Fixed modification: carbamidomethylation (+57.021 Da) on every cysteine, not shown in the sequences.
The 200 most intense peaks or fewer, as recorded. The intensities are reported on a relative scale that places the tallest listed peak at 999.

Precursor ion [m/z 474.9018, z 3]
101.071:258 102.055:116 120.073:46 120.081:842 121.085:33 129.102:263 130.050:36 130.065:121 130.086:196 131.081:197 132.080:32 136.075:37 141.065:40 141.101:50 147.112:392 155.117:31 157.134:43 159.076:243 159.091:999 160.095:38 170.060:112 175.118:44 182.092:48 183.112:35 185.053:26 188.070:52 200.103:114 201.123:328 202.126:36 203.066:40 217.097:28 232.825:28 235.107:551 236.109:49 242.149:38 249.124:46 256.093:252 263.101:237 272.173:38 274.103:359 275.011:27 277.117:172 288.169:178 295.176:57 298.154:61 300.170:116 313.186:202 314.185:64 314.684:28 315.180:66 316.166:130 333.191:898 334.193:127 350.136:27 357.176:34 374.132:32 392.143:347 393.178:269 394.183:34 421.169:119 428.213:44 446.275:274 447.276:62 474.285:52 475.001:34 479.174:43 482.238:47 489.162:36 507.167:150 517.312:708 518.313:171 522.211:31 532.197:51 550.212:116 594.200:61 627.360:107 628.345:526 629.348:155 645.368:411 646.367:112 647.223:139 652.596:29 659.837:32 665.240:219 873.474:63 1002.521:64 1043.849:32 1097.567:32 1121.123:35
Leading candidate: ASDFEN(+0.98)IQALWK [99%]
PTMs: deamidation on N6
Calculated monoisotopic mass: 1421.6827 Da
Mass error: +0.6 ppm
Intensity explained: 85%
Stretches of unproven order: A1-S2
Fragment matches: immonium Q = 101.071, immonium E = 102.055, immonium F = 120.081, immonium F iso1 = 121.085, y1-H2O = 129.102, y1-NH3 = 130.086, a2 = 131.081, b2-H2O = 141.065, y1 = 147.112, b2 = 159.076, immonium W = 159.091, immonium W iso1 = 160.095, int SD-H2O = 185.053, int QA = 200.103, int SD = 203.066, int DF-CO = 235.107, int DF-CO iso1 = 236.109, int IQ = 242.149, int FE-CO = 249.124, b3-H2O = 256.093, int DF = 263.101, int LW-CO = 272.173, b3 = 274.103, int FE = 277.117, int LW = 300.170, int IQA = 313.186, int IQA iso1 = 314.185, y2-H2O = 315.180, y2-NH3 = 316.166, y2 = 333.191, y2 iso1 = 334.193, int SDF = 350.136, int N(+0.98)IQ = 357.176, int DFE-H2O = 374.132, int DFE = 392.143, a4 = 393.178, a4 iso1 = 394.183, b4 = 421.169, int N(+0.98)IQA = 428.213, y3 = 446.275, y3 iso1 = 447.276, int SDFE = 479.174, int DFEN(+0.98) = 507.167, y4 = 517.312, y4 iso1 = 518.313, a5 = 522.211, b5-H2O = 532.197, b5 = 550.212, y5-NH3 = 628.345, y5-NH3 iso1 = 629.348, y5 = 645.368, y5 iso1 = 646.367, b6-H2O = 647.223, b6 = 665.240, y7 = 873.474, y8 = 1002.521

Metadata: The biological source of the sample is Xenopus tropicalis. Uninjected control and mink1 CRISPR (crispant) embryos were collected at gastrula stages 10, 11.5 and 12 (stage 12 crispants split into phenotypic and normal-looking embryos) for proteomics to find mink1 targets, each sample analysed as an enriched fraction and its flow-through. Conditions of this sample: material: whole embryo lysate, soluble fraction; genotype: mink1 crispant; treatment: Cas9 with mink1 sgRNA injection; time: stage 10. Data acquired on LTQ Orbitrap Elite.